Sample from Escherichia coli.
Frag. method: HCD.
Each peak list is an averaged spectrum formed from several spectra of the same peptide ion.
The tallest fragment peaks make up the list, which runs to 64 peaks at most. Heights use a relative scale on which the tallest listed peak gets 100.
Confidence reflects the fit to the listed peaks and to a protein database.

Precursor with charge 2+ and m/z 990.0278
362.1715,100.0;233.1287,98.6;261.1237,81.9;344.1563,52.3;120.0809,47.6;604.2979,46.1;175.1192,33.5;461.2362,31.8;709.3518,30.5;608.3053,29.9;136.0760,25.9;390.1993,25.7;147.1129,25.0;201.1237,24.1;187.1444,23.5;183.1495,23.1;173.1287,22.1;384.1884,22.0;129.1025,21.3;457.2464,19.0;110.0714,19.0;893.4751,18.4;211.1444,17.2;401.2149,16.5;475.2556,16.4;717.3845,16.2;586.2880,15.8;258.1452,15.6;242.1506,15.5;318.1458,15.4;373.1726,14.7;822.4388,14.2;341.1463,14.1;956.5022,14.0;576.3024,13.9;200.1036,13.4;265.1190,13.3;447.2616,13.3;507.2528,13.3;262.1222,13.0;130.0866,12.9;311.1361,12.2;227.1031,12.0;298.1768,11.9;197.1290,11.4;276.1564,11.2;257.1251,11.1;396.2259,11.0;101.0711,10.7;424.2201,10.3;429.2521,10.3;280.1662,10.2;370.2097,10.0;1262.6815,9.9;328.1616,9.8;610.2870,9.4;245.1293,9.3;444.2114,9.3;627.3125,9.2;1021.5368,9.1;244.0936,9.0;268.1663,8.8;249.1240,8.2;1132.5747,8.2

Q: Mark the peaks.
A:
- 101.0711: imm. Q
- 120.0809: imm. F
- 129.1025: y1-18
- 130.0866: y1-17
- 136.0760: imm. Y
- 147.1129: y1
- 200.1036: QA internal
- 233.1287: a2
- 242.1506: LQ internal
- 244.0936: NE internal
- 249.1240: TF internal
- 257.1251: QQ internal
- 258.1452: y2-18
- 261.1237: b2
- 262.1222: b2 iso1
- 265.1190: YT internal
- 276.1564: y2
- 328.1616: QQA internal
- 362.1715: b3
- 370.2097: LQQ internal
- 373.1726: y3-17
- 390.1993: y3
- 444.2114: y4-17
- 447.2616: a4
- 457.2464: b4-18
- 461.2362: y4
- 475.2556: b4
- 507.2528: YTIE internal
- 576.3024: a5
- 586.2880: b5-18
- 604.2979: b5
- 608.3053: y5
- 709.3518: y6
- 717.3845: b6
- 822.4388: y7
- 893.4751: y8
- 1021.5368: y9
- 1132.5747: y10-17
- 1262.6815: y11

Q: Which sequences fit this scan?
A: PYTIEILQQALTFANEK
Conf.: high, 99%

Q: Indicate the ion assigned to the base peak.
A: Identity of m/z 362.1715: b3 - the first 3 residues (PYT), charge 1+.

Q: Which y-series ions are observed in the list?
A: y1, y2, y3, y4, y5, y6, y7, y8, y9 and y11.

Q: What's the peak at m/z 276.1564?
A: m/z 276.1564 is assigned as y2, that is, the last 2 residues (EK), charge 1+.

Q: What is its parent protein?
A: Phosphoethanolamine transferase EptC (eptC, P0CB39), residues 286 to 302.